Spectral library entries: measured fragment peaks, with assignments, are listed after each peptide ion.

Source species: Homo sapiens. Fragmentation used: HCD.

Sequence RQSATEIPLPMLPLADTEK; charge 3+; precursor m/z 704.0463
153.103/58
169.134/38
183.150/178 [IP-CO internal]
201.106/129 [PM-CO internal]
211.145/116 [IP internal]
229.101/302 [PM internal]
233.132/124
261.127/37
328.162/51 [b6-H2O^2]
337.168/34 [b6^2]
342.185/180 [LPM internal]
360.195/33
377.203/49 [y3]
379.711/30
387.208/62 [y7^2]
393.709/105 [b7^2]
395.205/40
397.209/48 [PLAD internal]
439.235/48 [PLPM internal]
442.236/145 [b8^2]
492.230/42 [y4]
544.286/33 [b5]
547.305/73 [b10^2]
552.325/38 [PLPML internal]
557.795/320 [y10^2]
563.267/81 [y5]
583.286/34
614.328/47
627.300/39 [PLADTE internal]
635.658/32
645.331/56 [a6]
673.327/752 [b6]
676.352/40 [y6]
687.311/125
689.115/68
689.365/91
738.388/40
744.054/34
755.394/30 [y7-H2O]
758.416/119 [a7]
768.402/31 [b7-H2O]
773.405/883 [y7]
777.402/48
786.411/1000 [b7]
800.395/86
814.415/58
820.425/41
823.430/28
853.106/105
886.489/222 [y8]
891.147/33
894.129/30
913.480/63 [y17^2]
929.514/32
968.557/179 [a9]
996.548/567 [b9]
1017.530/86 [y9]
1028.508/65
1114.583/742 [y10]
1165.587/42
1224.637/49 [b11]
1227.669/33 [y11]
1324.719/91 [y12]
1326.744/35
P(correct): 99%

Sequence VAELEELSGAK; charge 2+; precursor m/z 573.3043
110.071/230
120.081/342
129.102/1000 [y1-H2O]
130.086/283 [y1-NH3]
136.075/463
143.117/602 [a2]
147.112/452 [y1]
157.133/103
159.064/278
171.112/693 [b2]
173.091/255
175.118/849
183.112/355
197.127/377
199.107/118
199.180/253
200.138/174 [y2-H2O]
201.086/210
201.122/110 [y2-NH3]
203.121/122
213.086/95
215.138/456
219.148/326
225.122/246
227.102/100
228.133/221
229.116/107
233.127/101
240.133/116
243.133/245
247.143/105
258.146/99 [y3-NH3]
261.122/358
275.169/206 [y3]
300.154/121 [b3]
308.158/368
326.169/308
330.177/102
351.200/109
362.202/349 [y4]
371.237/202
379.197/116
397.205/244
438.644/93
451.719/210
470.293/259
475.284/309 [y5]
547.266/111
563.285/90
590.303/258
604.325/275 [y6]
618.303/100
733.371/647 [y7]
774.367/266
789.367/107
792.382/310
846.456/497 [y8]
917.469/94
918.467/110
920.442/199
957.479/105 [y9-H2O]
975.495/528 [y9]
1046.529/229 [y10]
1047.532/231 [y10 M+1]
P(correct): 99%